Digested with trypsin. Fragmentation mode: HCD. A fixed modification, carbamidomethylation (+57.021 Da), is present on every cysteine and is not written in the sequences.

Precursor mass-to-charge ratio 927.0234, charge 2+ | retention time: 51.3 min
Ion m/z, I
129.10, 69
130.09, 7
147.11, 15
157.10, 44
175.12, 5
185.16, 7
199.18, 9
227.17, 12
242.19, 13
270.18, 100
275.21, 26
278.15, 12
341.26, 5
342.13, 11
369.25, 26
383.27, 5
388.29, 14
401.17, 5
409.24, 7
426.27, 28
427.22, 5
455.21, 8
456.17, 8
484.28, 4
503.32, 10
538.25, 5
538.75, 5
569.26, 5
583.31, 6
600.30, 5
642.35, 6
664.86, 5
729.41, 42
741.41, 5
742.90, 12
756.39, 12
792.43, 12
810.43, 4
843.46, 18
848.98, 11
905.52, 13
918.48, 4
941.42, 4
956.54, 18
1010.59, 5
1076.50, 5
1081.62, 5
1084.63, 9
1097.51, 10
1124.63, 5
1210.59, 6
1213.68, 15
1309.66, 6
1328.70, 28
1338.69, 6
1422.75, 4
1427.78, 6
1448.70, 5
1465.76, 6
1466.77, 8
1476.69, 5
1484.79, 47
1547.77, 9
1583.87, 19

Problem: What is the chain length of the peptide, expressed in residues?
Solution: 16 residues long.

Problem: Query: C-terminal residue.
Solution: Lysine, i.e. K.

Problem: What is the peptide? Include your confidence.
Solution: [Carbamyl]-LLVGVDEKLNPEDIKK, 0.99

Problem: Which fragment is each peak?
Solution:
a1: 129.10
y1-NH3: 130.09
y1: 147.11
b1: 157.10
a2: 242.19
b2: 270.18
y2: 275.21
a3: 341.26
PED internal: 342.13
b3: 369.25
y3: 388.29
GVDE internal: 401.17
b4: 426.27
PEDI internal: 455.21
NPED internal: 456.17
y4: 503.32
PEDIK internal: 583.31
y11++: 664.86
y6: 729.41
y13++: 742.90
y14++: 792.43
y7: 843.46
y15++: 848.98
y8: 956.54
b9: 1010.59
y9: 1084.63
b10: 1124.63
y10: 1213.68
y11: 1328.70
y12: 1427.78
b13: 1465.76
b13 iso1: 1466.77
y13: 1484.79
y14: 1583.87

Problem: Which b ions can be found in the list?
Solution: b1, b2, b3, b4, b9, b10 and b13.

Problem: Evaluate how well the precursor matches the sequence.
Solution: The calculated value is m/z 927.0226, and the resulting error is +0.9 ppm.

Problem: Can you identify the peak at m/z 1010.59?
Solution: The ion b9 accounts for m/z 1010.59: the first 9 residues (LLVGVDEKL), charge 1+.

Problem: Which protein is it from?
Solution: ATP-citrate synthase (ACLY, P53396), residues 152 to 167.